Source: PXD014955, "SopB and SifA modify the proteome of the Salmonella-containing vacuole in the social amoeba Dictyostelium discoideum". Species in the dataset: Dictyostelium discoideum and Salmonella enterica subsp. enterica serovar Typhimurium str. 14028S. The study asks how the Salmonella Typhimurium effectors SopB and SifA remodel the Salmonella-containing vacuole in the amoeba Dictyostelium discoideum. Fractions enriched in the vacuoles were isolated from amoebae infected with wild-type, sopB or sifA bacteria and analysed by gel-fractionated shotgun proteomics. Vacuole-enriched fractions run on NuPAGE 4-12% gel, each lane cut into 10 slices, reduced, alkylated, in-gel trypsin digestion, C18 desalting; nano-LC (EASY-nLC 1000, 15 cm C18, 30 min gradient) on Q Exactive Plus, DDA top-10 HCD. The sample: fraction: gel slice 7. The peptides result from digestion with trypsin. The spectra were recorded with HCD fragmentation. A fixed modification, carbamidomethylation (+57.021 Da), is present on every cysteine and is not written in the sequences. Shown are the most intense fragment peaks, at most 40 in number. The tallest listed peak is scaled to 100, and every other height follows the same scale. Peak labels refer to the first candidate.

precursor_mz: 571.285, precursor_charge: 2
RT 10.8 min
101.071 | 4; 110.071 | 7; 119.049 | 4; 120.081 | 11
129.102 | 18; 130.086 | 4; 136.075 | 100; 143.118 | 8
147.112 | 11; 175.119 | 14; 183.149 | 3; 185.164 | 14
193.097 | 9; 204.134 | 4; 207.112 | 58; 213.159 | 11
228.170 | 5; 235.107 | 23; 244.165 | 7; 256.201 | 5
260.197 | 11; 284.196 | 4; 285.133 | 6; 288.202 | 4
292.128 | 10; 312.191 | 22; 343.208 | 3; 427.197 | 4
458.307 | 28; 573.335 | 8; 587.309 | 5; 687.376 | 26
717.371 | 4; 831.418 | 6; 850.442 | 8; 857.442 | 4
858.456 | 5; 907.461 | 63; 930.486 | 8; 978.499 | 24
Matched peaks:
136.075: imm Y
175.119: y1
207.112: a2
235.107: b2
284.196: int GLI
288.202: y2
292.128: b3
458.307: y4
573.335: y5
687.376: y6
850.442: y7
907.461: y8
978.499: y9
ID: YAGYNDGLIR
Est. probability: 99%
Molecular formula: C51H76N14O16 | Calculated monoisotopic mass: 1140.5564 Da | Explained intensity: 65% | Cleavages seen: 8 of 9 | From protein: Small ribosomal subunit protein RACK1 (gpbB, P46800) | Species: Dictyostelium discoideum | Measured neutral mass: 1140.555 Da | Specificity: one end was not made by the enzyme | Order not fixed by the main ion series: G7-L8